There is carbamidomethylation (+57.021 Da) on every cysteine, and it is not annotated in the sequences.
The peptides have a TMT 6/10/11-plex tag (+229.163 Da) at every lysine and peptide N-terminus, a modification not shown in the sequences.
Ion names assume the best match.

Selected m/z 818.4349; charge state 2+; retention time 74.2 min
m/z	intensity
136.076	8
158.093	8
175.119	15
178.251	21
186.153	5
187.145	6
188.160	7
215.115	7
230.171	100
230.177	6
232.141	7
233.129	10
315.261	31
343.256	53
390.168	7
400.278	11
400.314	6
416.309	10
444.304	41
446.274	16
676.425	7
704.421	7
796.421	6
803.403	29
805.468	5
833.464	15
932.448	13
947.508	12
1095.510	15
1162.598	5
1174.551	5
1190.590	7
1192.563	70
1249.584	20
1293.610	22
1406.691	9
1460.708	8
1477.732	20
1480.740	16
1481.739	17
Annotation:
| m/z | ion |
|---|---|
| 175.119 | y1 |
| 232.141 | y2 |
| 446.274 | y4 |
| 803.403 | y8 |
| 932.448 | y9 |
| 1095.510 | y10 |
| 1192.563 | y11 |
| 1293.610 | y12 |
| 343.256 | b1 |
| 444.304 | b2 |
| 704.421 | b4 |
| 833.464 | b5 |
| 947.508 | b7 |
| 1190.590 | b9 |
| 158.093 | y1-NH3 |
| 215.115 | y2-NH3 |
| 1174.551 | y11-H2O |
| 315.261 | a1 |
| 416.309 | a2 |
| 676.425 | a4 |
| 805.468 | a5 |
| 1162.598 | a9 |
| 390.168 | int(PYE) |
| 136.076 | imm Y |
| 230.171 | whole tag |
Putative peptide: LTPYEGGNQ(deam)TIGR (0.90) / LTPYEGGN(deam)QTIGR (0.05)
Mass error: +5.2 ppm; Intensity explained: 75%; Cleavages seen: 9 of 12; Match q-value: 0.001; Source protein: NADH-quinone oxidoreductase subunit A (nuoA, Q24UB5); Protein's organism: Desulfitobacterium hafniense; Neutral mass: 1634.855 Da

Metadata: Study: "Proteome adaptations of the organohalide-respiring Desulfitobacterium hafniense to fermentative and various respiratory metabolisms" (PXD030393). Sample organism: Desulfitobacterium hafniense DCB-2. Recorded for this sample: strain: DCB-2; material: cells; extract: OFF-Gel peptide fraction; fraction: 02. The protease here was trypsin. These are HCD spectra acquired on Orbitrap Fusion Lumos.